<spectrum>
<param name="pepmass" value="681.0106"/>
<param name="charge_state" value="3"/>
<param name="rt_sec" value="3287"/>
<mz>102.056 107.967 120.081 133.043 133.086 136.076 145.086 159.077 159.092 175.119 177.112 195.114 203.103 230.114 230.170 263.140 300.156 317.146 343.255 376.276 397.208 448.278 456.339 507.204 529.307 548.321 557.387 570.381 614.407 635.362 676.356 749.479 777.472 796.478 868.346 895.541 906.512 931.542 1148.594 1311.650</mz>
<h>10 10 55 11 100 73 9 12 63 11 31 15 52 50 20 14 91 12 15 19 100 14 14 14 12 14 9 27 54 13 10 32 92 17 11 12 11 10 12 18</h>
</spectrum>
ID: (+229.16)-LLTGYPGC(+57.02)GYWFPPPS - 99%
Mods: a TMT 6/10/11-plex tag on the N-terminus and carbamidomethylation on C8 | Molecular formula: C96[13C]4H138N19[15N]O24S | Monoisotopic mass: 2040.0018 Da | Precursor mass error: +4.0 ppm | Share of listed intensity explained: 64% | Cleavages seen: 11 of 15 | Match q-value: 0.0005 | Source protein: Arylsulfatase B (Arsb, P50430) | Taxon: Rattus norvegicus | Neutral mass: 2040.010 Da | Termini: one end was not made by the enzyme
Fragment annotation: 203.103 = y2; 300.156 = y3; 397.208 = y4; 343.255 = b1; 456.339 = b2; 557.387 = b3; 614.407 = b4; 777.472 = b5; 931.542 = b7; 1148.594 = b9; 1311.650 = b10; 749.479 = a5; 159.077 = int. TG; 195.114 = int. PP; 120.081 = immonium F; 133.043 = immonium C(cam); 136.076 = immonium Y; 159.092 = immonium W; 230.170 = cleaved tag

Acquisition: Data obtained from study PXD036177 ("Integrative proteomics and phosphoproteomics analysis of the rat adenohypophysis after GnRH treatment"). Species sampled: Rattus norvegicus. Proteolytic enzyme: trypsin. Instrument = Q Exactive HF; fragmentation = HCD.